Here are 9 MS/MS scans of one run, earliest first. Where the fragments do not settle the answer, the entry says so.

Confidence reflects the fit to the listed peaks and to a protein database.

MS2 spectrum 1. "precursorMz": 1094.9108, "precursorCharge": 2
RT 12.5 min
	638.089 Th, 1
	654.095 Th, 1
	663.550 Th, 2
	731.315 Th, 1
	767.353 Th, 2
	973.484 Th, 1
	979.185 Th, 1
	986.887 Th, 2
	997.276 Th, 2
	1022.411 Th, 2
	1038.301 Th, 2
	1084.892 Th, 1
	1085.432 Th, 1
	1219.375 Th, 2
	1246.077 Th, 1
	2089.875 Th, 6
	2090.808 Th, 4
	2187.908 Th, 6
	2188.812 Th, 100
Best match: ENQSEGKGSDSDS[Phospho]EGDNPEK
Probability: 0.20
Competing matches: ENQSEGKGS[Phospho]DSDSEGDNPEK (prob. 0.15); ENQSEGKGSDS[Phospho]DSEGDNPEK (prob. 0.15); ENQS[Phospho]EGKGSDSDSEGDNPEK (prob. 0.05); something unlisted (prob. 0.45)
Too few site-determining ions to place the modification firmly.
Measured neutral mass: 2187.807 Da
Explained peaks (best match):
ion	m/z
p	2188.812

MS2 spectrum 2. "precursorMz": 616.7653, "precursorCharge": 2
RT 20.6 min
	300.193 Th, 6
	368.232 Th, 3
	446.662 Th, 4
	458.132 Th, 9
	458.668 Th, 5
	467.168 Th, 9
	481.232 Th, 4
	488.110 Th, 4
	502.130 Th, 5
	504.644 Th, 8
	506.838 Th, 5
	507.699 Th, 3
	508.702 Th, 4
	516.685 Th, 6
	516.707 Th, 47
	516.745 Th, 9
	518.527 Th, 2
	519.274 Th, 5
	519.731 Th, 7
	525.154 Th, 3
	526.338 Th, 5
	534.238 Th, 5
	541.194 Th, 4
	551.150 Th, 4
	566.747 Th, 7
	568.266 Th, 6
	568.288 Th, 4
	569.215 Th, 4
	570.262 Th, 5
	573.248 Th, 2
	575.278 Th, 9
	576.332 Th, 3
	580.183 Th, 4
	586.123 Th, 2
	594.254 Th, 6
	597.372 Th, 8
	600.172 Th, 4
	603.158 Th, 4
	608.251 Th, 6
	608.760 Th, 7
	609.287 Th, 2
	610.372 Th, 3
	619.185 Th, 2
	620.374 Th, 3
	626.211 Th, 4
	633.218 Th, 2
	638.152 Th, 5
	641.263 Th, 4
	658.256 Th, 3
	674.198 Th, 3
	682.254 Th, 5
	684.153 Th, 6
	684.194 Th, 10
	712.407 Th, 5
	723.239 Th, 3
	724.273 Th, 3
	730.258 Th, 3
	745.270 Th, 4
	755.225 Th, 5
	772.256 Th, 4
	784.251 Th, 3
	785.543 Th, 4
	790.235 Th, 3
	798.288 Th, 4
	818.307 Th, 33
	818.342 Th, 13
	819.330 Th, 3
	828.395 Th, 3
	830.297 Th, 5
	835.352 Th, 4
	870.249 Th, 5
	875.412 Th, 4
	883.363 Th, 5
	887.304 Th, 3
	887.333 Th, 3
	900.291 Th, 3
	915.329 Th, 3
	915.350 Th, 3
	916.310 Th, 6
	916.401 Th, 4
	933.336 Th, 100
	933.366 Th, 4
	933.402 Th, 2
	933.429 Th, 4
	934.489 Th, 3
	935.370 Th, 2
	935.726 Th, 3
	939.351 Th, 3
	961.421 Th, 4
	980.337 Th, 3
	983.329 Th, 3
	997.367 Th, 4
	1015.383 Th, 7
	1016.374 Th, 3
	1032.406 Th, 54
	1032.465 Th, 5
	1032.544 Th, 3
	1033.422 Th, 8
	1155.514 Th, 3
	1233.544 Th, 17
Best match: SLVDY[Phospho]ENANK
Probability: 0.99
Modifications: phosphorylation on Y5 | Measured neutral mass: 1231.516 Da
Explained peaks:
ion	m/z
y(5)	575.278
y(6)	818.307
y(7)	933.336
y(7)²⁺	467.168
y(8)	1032.406
y(8)²⁺	516.707
y(9)²⁺	573.248
b(3)	300.193
b(5)	658.256
y(7)-H2O	915.329
y(7)-NH3	916.310
y(8)-NH3	1015.383
y(8)-H2O²⁺	507.699
p-NH3²⁺	608.251
VDY[Phospho] internal	458.132
DY[Phospho]E internal	488.110

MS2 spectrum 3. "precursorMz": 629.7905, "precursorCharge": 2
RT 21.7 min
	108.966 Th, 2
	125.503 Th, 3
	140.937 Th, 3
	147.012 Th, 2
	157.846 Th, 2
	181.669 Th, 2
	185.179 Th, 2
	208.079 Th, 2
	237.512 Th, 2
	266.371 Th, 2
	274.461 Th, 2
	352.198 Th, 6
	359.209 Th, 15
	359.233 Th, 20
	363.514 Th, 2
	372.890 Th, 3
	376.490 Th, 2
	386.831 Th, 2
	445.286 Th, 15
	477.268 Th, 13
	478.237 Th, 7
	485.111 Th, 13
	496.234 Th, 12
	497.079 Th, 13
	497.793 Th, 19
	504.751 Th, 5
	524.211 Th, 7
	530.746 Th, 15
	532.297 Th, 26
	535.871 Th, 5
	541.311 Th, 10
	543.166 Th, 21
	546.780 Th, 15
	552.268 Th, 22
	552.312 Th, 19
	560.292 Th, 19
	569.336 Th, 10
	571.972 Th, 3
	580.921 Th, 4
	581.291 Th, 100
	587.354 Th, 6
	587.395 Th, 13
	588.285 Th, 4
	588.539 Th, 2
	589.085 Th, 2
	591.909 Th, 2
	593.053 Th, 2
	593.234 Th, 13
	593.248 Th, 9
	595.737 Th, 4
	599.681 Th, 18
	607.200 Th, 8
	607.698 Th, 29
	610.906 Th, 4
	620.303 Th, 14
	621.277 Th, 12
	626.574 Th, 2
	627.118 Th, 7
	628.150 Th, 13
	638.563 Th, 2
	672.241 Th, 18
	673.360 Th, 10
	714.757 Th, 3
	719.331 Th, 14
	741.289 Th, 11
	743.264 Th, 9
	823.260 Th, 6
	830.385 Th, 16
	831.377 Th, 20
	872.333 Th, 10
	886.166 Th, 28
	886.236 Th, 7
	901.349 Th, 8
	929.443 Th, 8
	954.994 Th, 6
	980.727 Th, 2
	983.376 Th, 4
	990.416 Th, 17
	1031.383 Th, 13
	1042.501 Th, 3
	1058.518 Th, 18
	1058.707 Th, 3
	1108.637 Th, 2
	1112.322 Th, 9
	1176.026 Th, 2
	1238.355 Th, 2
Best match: AEEVY[Phospho]AQLQK
Probability: 0.90
Modifications: phosphorylation on Y5 | Measured neutral mass: 1257.566 Da
Explained peaks:
ion	m/z
y(5)	587.354
y(6)	830.385
y(7)	929.443
b(5)	672.241
b(6)	743.264
p-NH3²⁺	621.277

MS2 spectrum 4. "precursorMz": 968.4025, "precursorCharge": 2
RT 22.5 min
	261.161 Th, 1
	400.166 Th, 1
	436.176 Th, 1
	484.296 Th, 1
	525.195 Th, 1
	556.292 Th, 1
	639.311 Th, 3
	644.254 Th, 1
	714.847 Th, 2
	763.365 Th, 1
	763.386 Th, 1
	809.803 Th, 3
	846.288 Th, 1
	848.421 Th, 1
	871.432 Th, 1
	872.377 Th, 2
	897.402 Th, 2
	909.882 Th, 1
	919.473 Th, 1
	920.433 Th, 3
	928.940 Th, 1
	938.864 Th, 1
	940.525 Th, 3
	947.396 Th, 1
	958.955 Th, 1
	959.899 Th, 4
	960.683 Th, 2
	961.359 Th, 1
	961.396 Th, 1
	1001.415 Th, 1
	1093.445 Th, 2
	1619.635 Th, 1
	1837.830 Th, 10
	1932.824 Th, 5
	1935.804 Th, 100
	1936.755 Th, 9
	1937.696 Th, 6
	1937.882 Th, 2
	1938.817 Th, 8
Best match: NIGRDT[Phospho]PTS[Phospho]AGPNSFNK
Probability: 0.60
Competing matches: NIGRDT[Phospho]PTSAGPNS[Phospho]FNK (prob. 0.15); NIGRDTPT[Phospho]S[Phospho]AGPNSFNK (prob. 0.05); NIGRDT[Phospho]PT[Phospho]SAGPNSFNK (prob. 0.05); something unlisted (prob. 0.15)
Too few site-determining ions to place the modification firmly.
Measured neutral mass: 1934.790 Da
Explained peaks (best match):
ion	m/z
y(7)	763.365
y(9)	1001.415
b(5)	556.292
b(6)-H3PO4	639.311
p-NH3²⁺	959.899
p	1935.804

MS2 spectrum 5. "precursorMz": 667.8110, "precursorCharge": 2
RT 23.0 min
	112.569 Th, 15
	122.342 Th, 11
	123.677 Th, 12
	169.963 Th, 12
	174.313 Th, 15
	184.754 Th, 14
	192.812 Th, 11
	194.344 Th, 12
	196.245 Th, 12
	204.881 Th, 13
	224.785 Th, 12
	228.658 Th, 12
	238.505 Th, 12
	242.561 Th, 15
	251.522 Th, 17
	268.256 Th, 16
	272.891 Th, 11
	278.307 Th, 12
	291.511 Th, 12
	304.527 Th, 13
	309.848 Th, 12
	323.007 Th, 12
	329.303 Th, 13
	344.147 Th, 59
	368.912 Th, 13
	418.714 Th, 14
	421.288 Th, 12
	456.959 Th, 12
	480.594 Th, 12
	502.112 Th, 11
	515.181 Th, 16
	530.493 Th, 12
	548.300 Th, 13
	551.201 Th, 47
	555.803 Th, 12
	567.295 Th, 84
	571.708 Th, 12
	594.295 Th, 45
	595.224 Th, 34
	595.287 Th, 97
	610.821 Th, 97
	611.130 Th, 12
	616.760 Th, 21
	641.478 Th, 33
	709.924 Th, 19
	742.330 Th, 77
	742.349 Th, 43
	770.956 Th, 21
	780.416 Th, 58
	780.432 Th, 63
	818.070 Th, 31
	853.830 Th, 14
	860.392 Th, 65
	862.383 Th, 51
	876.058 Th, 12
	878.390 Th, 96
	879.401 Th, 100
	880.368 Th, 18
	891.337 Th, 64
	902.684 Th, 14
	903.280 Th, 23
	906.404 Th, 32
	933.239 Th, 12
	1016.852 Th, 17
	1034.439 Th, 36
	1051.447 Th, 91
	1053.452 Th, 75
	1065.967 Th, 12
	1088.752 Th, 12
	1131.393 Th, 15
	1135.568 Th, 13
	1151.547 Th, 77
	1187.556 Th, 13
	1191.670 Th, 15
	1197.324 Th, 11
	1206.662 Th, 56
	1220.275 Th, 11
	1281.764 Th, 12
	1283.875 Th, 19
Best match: LDDLHTLY[Phospho]HK
Probability: 0.85
Competing matches: something unlisted (prob. 0.15)
Modifications: phosphorylation on Y8 | Measured neutral mass: 1333.607 Da
Explained peaks:
ion	m/z
y(6)	878.390
b(3)	344.147
b(5)	594.295
b(8)	1051.447
y(6)-H2O	860.392
y(6)+i	879.401

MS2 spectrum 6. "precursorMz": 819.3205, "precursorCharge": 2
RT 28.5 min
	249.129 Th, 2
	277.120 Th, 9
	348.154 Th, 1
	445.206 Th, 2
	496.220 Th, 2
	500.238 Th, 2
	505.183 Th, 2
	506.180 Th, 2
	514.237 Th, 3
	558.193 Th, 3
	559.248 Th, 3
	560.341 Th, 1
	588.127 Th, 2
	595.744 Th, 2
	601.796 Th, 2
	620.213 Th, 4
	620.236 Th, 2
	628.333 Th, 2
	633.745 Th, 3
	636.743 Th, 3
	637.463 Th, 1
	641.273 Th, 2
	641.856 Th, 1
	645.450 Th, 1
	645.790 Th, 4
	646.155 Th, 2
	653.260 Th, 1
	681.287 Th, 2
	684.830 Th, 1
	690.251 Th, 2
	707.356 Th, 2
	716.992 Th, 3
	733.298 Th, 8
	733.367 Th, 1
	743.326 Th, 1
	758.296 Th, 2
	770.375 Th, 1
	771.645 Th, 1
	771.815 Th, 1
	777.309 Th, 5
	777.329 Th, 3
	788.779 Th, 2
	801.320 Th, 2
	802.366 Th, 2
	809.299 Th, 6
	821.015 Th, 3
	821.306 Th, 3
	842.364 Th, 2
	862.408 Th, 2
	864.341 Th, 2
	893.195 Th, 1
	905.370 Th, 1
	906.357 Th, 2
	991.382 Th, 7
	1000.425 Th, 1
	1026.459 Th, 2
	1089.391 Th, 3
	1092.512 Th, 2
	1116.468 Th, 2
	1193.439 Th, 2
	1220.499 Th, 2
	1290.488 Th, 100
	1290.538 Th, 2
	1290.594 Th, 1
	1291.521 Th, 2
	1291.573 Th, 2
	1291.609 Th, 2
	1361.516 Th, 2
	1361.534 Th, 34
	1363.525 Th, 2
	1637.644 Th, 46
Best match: EFAPSDEELDSY[Phospho]R
Probability: 0.99
Modifications: phosphorylation on Y12 | Measured neutral mass: 1636.626 Da
Explained peaks:
ion	m/z
y(3)	505.183
y(4)	620.213
y(5)	733.298
y(7)	991.382
y(9)	1193.439
y(10)	1290.488
y(11)	1361.534
b(2)	277.120
b(3)	348.154
b(4)	445.206
b(8)	905.370
b(11)	1220.499
y(8)-NH3	1089.391
y(10)-H2O²⁺	636.743
b(5)-H2O	514.237
b(7)-H2O	758.296
b(9)-H2O	1000.425
a(2)	249.129
p	1637.644

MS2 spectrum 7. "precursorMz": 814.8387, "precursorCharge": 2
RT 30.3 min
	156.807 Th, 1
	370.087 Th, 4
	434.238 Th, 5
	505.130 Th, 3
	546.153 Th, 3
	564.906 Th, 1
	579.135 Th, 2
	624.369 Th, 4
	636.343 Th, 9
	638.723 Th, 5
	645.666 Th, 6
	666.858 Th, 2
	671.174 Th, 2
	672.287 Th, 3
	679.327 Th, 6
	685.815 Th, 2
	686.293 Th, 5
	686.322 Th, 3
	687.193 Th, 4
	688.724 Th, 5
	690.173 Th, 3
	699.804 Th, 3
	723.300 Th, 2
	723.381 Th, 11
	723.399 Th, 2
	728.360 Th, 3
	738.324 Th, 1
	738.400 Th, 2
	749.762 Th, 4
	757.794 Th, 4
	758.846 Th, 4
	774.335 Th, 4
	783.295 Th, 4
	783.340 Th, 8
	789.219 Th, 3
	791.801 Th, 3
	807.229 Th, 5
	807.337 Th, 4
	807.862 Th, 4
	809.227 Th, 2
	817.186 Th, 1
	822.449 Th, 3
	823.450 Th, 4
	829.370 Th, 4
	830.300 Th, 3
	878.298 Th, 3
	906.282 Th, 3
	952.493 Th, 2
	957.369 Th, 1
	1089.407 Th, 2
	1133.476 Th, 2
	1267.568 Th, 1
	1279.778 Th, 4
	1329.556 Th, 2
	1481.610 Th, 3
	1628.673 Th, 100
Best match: TM[Oxidation]DY[Phospho]AEVSNTFVR
Probability: 0.90
Modifications: oxidation on M2 and phosphorylation on Y4 | Measured neutral mass: 1627.663 Da
Explained peaks:
ion	m/z
y(5)	636.343
y(6)	723.381
y(7)	822.449
b(6)	807.229
b(6)-H2O	789.219
p	1628.673

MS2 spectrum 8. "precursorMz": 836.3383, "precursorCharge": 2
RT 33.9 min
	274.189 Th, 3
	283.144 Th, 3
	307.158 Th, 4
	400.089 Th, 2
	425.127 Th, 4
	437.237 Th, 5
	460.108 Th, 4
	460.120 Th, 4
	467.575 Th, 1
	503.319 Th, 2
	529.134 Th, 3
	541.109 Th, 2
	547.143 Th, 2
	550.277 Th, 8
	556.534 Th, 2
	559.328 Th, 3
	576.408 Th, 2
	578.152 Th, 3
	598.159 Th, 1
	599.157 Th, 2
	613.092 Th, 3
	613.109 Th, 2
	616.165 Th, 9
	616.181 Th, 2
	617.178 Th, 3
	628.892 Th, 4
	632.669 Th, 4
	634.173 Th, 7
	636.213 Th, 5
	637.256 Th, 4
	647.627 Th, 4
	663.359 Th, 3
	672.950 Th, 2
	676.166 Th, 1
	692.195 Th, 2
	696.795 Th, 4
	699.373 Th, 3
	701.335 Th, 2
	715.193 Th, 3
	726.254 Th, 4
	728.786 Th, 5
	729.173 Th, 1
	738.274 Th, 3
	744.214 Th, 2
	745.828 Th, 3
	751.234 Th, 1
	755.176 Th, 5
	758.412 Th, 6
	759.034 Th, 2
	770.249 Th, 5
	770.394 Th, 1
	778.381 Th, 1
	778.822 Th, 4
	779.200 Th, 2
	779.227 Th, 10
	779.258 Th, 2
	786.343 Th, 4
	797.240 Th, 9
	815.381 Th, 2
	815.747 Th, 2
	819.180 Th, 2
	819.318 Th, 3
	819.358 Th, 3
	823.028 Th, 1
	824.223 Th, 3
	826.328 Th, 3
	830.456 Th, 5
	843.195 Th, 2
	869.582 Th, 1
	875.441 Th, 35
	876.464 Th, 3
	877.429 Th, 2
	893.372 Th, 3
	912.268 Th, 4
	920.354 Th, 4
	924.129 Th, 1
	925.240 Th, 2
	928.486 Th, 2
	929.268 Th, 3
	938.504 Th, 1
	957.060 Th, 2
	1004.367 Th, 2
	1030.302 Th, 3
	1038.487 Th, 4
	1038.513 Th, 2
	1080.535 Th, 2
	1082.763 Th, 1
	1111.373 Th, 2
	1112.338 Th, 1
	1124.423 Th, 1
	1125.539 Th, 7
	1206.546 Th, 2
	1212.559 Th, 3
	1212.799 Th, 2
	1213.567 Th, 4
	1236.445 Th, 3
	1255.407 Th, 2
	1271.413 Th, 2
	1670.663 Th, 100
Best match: SEY[Phospho]SSYPDINFNR
Probability: 0.98
Modifications: phosphorylation on Y3 | Measured neutral mass: 1670.662 Da
Explained peaks:
ion	m/z
y(4)	550.277
y(5)	663.359
y(6)	778.381
y(7)	875.441
y(8)	1038.513
y(9)	1125.539
y(10)	1212.559
b(3)	460.108
b(4)	547.143
b(5)	634.173
b(6)	797.240
b(10)	1236.445
b(4)-H2O	529.134
b(5)-H2O	616.165
b(6)-H2O	779.227
y(10)+i	1213.567

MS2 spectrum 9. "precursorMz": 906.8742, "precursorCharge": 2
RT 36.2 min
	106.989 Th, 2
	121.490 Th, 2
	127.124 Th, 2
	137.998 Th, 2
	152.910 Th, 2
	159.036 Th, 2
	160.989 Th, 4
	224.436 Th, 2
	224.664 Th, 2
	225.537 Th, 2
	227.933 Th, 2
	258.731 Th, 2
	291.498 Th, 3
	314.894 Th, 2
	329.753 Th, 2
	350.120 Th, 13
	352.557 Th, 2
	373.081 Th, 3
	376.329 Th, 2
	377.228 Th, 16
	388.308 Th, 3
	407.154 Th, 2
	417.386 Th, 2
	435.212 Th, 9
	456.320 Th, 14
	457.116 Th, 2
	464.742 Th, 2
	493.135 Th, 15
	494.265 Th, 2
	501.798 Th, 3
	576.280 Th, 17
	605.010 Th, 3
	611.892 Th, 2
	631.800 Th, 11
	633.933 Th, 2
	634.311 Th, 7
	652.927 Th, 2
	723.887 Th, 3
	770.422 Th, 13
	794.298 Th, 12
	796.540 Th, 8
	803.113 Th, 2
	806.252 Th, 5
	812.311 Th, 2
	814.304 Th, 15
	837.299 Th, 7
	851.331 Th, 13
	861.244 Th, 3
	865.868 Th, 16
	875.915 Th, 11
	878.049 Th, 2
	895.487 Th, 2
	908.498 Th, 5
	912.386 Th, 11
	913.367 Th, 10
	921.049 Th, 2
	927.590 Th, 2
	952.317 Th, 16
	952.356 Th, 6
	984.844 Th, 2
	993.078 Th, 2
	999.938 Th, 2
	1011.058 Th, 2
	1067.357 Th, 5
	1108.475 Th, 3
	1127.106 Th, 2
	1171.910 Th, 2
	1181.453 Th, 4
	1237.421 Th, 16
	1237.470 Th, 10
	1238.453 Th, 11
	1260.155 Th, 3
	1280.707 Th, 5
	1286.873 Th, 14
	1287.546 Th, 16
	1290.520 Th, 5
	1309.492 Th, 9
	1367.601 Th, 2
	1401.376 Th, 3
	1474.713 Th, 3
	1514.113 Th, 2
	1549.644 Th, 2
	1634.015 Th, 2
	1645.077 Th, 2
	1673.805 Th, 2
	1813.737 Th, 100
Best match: LLMM[Oxidation]AGIDDC[Carbamidomethyl]Y[Phospho]TSAR
Probability: 0.60
Competing matches: LLM[Oxidation]MAGIDDC[Carbamidomethyl]Y[Phospho]TSAR (prob. 0.30)
Too few site-determining ions to place the modification firmly.
Measured neutral mass: 1811.734 Da
Explained peaks (best match):
ion	m/z
y(6)	837.299
y(7)	952.317
y(8)	1067.357
y(10)	1237.470
b(5)	576.280

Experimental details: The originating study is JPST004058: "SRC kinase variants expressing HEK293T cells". Sample source (organism): Homo sapiens. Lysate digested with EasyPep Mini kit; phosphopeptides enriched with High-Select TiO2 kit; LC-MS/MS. Experimental condition: strain: HEK293T; material: cell lysate; extract: TiO2 phosphopeptide enrichment. Digestion protease: trypsin.